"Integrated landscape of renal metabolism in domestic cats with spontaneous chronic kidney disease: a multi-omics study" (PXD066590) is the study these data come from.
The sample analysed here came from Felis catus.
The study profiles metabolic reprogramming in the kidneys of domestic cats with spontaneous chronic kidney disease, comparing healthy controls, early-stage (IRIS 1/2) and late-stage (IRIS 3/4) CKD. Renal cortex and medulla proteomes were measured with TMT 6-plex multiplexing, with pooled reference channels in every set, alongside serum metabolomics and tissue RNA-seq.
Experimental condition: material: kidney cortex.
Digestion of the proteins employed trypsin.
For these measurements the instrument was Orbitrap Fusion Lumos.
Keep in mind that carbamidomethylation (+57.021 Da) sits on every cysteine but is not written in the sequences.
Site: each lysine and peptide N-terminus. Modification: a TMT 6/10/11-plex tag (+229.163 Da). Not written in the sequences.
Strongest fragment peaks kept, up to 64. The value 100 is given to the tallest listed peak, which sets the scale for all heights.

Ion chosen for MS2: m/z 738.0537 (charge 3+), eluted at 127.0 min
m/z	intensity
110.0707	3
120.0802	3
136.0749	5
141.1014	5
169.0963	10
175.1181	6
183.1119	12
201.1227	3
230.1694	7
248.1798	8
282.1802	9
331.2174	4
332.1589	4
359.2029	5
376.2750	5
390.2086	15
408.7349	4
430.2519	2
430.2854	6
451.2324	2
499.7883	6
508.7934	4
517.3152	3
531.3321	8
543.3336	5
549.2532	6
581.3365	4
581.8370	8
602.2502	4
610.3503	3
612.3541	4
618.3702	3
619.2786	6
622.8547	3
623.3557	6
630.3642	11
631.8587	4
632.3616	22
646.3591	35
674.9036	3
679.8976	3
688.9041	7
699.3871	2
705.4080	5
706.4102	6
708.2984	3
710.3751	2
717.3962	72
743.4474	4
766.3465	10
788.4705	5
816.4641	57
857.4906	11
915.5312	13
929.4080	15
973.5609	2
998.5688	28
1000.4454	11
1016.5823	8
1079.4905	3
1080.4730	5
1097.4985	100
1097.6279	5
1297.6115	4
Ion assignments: 175.1181: y1 +R; 390.2086: y3 +SQ; 619.2786: y5 +ND; 766.3465: y6 +F; 929.4080: y7 +Y; 1000.4454: y8 +A; 1097.4985: y9 +P; 549.2532: y9²⁺; 1297.6115: y11 +TV; 331.2174: b1 +T; 430.2854: b2 +V; 531.3321: b3 +T; 646.3591: b4 +N(deam); 717.3962: b5 +A; 816.4641: b6 +V; 915.5312: b7 +V; 1016.5823: b8 +T; 602.2502: y5-NH3; 1079.4905: y9-H2O; 1080.4730: y9-NH3; 699.3871: b5-H2O; 998.5688: b8-H2O; 1097.6279: b9-H2O; 788.4705: a6; 141.1014: internal-PA-CO; 169.0963: internal-PA; 183.1119: internal-VT-H2O; 201.1227: internal-VT; 332.1589: internal-PAY; 708.2984: internal-PAYFND; 120.0802: imm(F); 136.0749: imm(Y); 230.1694: cleaved tag
Best candidate: TVTN(deam)AVVTVPAYFNDSQR
ID confidence: 99%
Formula: C95[13C]4H155N24[15N]O32 | Calculated monoisotopic mass: 2211.1375 Da | Mass error: +0.8 ppm | Matched intensity: 74% | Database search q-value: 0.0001 | From protein: Heat shock protein family A (Hsp70) member 8 (HSPA8, A0ABI7YYV4) | Location: 147-164 | Species: Felis catus | Residues the ladder does not order: N14-D15, S16-Q17